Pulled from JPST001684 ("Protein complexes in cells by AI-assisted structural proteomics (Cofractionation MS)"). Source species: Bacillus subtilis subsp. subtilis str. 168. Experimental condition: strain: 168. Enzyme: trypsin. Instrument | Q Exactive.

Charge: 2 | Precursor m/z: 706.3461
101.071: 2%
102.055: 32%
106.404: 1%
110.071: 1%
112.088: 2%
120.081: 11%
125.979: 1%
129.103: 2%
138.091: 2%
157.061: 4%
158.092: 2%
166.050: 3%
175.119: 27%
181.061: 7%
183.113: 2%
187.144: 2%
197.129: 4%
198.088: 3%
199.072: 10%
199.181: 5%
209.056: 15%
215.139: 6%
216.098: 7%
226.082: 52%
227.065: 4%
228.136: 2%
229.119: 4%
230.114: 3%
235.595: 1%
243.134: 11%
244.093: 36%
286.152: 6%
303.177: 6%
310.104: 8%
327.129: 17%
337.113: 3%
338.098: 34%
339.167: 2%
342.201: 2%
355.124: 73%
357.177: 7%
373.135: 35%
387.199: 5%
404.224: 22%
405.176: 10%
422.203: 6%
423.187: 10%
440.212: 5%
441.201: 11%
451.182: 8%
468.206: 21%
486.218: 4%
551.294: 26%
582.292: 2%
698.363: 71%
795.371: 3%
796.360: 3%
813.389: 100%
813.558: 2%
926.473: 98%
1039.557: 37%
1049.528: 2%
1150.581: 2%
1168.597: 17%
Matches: {"ENELLDFFTQR": 0.99}
Modified residues: none
Chemical formula: C63H94N16O21
Theoretical neutral mass: 1410.6779 Da
Cleavages seen: 9 of 10
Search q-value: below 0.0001
Source protein: Glycine--tRNA ligase beta subunit (glyS, P54381)
Position in protein: 512-522
Neutral mass: 1410.678 Da
Residues the ladder does not order: E1-N2
Fragment ions:
* 175.119 = y1
* 303.177 = y2
* 404.224 = y3
* 551.294 = y4
* 698.363 = y5
* 813.389 = y6
* 926.473 = y7
* 1039.557 = y8
* 1168.597 = y9
* 244.093 = b2
* 373.135 = b3
* 486.218 = b4
* 158.092 = y1-NH3
* 286.152 = y2-NH3
* 387.199 = y3-NH3
* 795.371 = y6-H2O
* 796.360 = y6-NH3
* 1150.581 = y9-H2O
* 226.082 = b2-H2O
* 227.065 = b2-NH3
* 355.124 = b3-H2O
* 468.206 = b4-H2O
* 102.055 = a1
* 216.098 = a2
* 215.139 = int(EL-CO)
* 229.119 = int(LD)
* 230.114 = int(TQ)
* 243.134 = int(EL)
* 339.167 = int(NEL-H2O)
* 342.201 = int(LLD)
* 357.177 = int(NEL)
* 101.071 = imm(Q)
* 112.088 = imm(R-NH3)
* 120.081 = imm(F)